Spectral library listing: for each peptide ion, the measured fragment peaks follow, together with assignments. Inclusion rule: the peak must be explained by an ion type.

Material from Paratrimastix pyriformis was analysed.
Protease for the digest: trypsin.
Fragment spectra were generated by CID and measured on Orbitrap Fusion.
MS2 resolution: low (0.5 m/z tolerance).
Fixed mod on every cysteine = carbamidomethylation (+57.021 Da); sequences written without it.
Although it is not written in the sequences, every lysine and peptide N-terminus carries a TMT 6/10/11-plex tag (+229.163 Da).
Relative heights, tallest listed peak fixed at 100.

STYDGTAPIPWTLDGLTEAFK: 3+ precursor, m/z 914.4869
376.34 42 y1
377.38 8 y1 M+1
523.35 57 y2
524.30 14 y2 M+1
594.38 46 y3
595.40 14 y3 M+1
696.40 8 b4
723.42 25 y4
724.45 8 y4 M+1
795.14 20 y12-H2O(2+)
804.26 65 y12(2+)
806.47 4 y5-H2O
824.45 25 y5
854.35 12 b6
855.38 4 b6 M+1
897.46 6 a7
900.11 4 y14-H2O(2+)
903.14 23 b15(2+)
925.46 37 b7
926.39 14 b7 M+1
959.49 16 b16(2+)
995.55 12 y16(2+)
1001.02 5 b17-H2O(2+)
1010.46 26 b17(2+)
1014.52 4 y17-H2O(2+)
1135.71 100 b9
1136.68 55 b9 M+1
1606.86 5 y12
1607.98 4 y12 M+1
Conf.: confident, 99%

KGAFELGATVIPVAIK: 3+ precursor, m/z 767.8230
376.22 11 y1
378.83 6 y5(2+)
489.33 7 y2
496.39 4 b5(2+)
552.95 4 b6(2+)
560.33 9 y3
616.76 16 b8(2+)
658.45 29 b9-H2O(2+)
667.44 39 b9(2+)
708.03 76 b10-H2O(2+)
715.54 40 b3
717.00 47 b10(2+)
756.40 100 y5
757.57 11 y5 M+1
773.45 7 b11(2+)
869.62 18 y6
870.45 4 y6 M+1
906.98 5 b14(2+)
Conf.: confident, 99%

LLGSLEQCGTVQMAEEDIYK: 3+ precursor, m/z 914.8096
376.29 49 y1
377.29 9 y1 M+1
456.40 6 b2
539.30 97 y2
540.30 25 y2 M+1
636.00 14 b10-H2O(2+)
644.84 8 b10(2+)
652.32 14 y3
678.45 7 y9(2+)
685.61 48 b11-H2O(2+)
694.42 12 b11(2+)
713.39 11 b5
749.41 10 y4-H2O or b12-H2O(2+)
758.40 8 b12(2+)
767.48 29 y4
768.36 10 y4 M+1
824.22 57 b13(2+)
842.46 11 b6
859.93 26 b14(2+)
896.60 18 y5
924.30 8 b15(2+)
970.64 14 b7
971.55 8 b7 M+1
988.69 22 b16(2+)
1025.62 16 y6
1026.61 8 y6 M+1
1046.41 47 b17(2+)
1079.72 5 y7-NH3
1096.67 16 y7
1097.68 7 y7 M+1
1102.98 100 b18(2+)
1130.68 9 b8
1184.53 77 b19(2+)
1227.73 9 y8
1228.73 5 y8 M+1
1288.76 9 b10
1289.73 5 b10 M+1
1355.83 11 y9
1356.89 8 y9 M+1
1387.83 34 b11
1388.79 23 b11 M+1
1515.90 10 b12
1516.93 8 b12 M+1
1646.93 5 b13
1647.79 6 b13 M+1
Conf.: confident, 99%

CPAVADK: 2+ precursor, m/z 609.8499
359.17 2 y1-NH3
362.24 29 a1
376.29 62 y1
390.28 65 b1
473.29 4 y2-H2O
491.22 9 y2
558.29 9 b3
562.25 20 y3
600.97 22 prec-H2O(2+)
629.35 4 a4
657.30 14 b4
661.35 6 y4
728.44 10 b5
732.54 3 y5
829.52 100 y6
830.72 7 y6 M+1
843.38 53 b6
Conf.: confident, 99%

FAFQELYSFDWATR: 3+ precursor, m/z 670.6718
276.30 32 y2
347.18 20 y3
483.44 100 b6(2+)
523.17 10 y8(2+)
533.36 17 y4
564.85 50 b7(2+)
595.16 19 b3
644.44 9 y10(2+)
648.24 23 y5
795.36 24 y6
796.38 11 y6 M+1
832.50 13 b11(2+)
852.31 41 b5
853.34 28 b5 M+1
867.88 33 b12(2+)
882.26 49 y7
883.40 29 y7 M+1
918.63 19 b13(2+)
965.34 34 b6
966.48 21 b6 M+1
1045.54 44 y8
1046.50 19 y8 M+1
Conf.: confident, 99%

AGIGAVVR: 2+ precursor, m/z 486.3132
175.17 37 y1
257.20 16 y2-NH3
273.27 8 a1
301.28 13 b1
356.21 4 y3-NH3
358.33 8 b2
443.38 7 a3
471.28 16 b3
477.48 35 prec-H2O(2+)
501.25 14 y5
528.28 12 b4
529.10 2 b4 M+1
599.34 51 b5
600.48 2 b5 M+1
614.38 6 y6
671.35 32 y7
698.46 100 b6
797.57 56 b7
Conf.: confident, 99%